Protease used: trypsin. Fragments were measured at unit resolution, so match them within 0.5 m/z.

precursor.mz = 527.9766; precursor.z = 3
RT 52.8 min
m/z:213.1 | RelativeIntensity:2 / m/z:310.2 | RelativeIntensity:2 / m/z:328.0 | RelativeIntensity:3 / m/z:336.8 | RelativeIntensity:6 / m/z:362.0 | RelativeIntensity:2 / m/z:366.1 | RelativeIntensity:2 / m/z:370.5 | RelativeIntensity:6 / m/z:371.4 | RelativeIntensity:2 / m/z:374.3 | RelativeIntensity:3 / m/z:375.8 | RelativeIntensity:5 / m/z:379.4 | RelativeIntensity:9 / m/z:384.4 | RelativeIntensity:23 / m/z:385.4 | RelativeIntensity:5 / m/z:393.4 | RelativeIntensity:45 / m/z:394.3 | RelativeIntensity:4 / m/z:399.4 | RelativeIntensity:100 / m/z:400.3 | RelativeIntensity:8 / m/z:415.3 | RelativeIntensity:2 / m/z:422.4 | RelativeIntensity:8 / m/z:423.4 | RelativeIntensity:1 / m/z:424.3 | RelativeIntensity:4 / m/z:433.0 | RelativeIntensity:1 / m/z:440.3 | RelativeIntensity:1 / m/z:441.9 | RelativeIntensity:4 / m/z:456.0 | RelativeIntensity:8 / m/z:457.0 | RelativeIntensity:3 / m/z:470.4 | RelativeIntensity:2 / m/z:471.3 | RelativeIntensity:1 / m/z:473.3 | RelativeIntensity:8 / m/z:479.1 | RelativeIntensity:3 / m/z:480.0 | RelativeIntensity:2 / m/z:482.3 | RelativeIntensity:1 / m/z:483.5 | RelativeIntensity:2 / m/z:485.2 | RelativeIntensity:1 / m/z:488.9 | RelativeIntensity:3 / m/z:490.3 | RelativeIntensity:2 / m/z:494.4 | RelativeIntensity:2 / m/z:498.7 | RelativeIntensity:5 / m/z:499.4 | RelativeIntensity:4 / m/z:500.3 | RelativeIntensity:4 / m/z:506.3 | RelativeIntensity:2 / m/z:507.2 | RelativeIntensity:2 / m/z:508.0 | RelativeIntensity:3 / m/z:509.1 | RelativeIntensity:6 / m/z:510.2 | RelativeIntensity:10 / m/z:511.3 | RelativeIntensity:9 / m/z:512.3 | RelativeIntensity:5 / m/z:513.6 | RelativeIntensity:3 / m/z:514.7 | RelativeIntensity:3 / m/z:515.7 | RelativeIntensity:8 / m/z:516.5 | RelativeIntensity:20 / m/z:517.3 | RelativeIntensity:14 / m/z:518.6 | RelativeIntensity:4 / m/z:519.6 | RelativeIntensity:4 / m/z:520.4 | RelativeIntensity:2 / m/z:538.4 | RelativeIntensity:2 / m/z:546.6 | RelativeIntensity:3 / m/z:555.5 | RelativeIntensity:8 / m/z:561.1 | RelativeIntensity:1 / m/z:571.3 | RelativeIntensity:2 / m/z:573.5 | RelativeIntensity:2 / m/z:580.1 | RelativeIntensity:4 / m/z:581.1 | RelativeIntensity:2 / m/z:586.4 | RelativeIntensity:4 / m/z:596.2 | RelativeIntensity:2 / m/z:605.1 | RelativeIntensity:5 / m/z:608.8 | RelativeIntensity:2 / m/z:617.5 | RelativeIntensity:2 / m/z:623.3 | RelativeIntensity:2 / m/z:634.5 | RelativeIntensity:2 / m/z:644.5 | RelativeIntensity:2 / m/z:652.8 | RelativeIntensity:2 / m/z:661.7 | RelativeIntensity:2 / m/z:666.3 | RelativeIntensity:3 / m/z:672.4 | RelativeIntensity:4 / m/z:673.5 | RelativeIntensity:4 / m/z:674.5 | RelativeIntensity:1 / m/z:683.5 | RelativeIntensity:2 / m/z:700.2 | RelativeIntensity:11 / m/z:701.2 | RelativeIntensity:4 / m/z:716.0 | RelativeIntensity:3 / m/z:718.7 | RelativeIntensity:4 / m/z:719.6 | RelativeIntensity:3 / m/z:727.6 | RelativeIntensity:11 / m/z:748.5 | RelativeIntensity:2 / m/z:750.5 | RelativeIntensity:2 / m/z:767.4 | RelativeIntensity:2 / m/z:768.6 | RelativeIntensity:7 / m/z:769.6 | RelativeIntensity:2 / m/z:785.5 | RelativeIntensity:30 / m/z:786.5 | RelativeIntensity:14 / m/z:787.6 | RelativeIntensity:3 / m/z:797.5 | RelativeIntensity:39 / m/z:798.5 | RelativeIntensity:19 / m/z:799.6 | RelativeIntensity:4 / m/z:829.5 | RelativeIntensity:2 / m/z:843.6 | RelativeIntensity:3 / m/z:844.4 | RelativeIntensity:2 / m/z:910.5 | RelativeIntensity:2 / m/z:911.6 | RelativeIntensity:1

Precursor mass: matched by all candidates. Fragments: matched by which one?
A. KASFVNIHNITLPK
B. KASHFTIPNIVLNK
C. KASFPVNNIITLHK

B, i.e. KASHFTIPNIVLNK.

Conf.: near certain, 99%
Identified fragments:
- y3, 374.3
- b7-H2O++, 384.4
- b7++, 393.4
- y7++, 399.4
- b4, 424.3
- y8++, 456.0
- y4, 473.3
- b10++, 555.5
- y5, 586.4
- b6, 672.4
- y6, 700.2
- y6 13C, 701.2
- y13++, 727.6
- b7, 785.5
- b7 13C, 786.5
- y7, 797.5
- y7 13C, 798.5
- y8, 910.5
- y8 13C, 911.6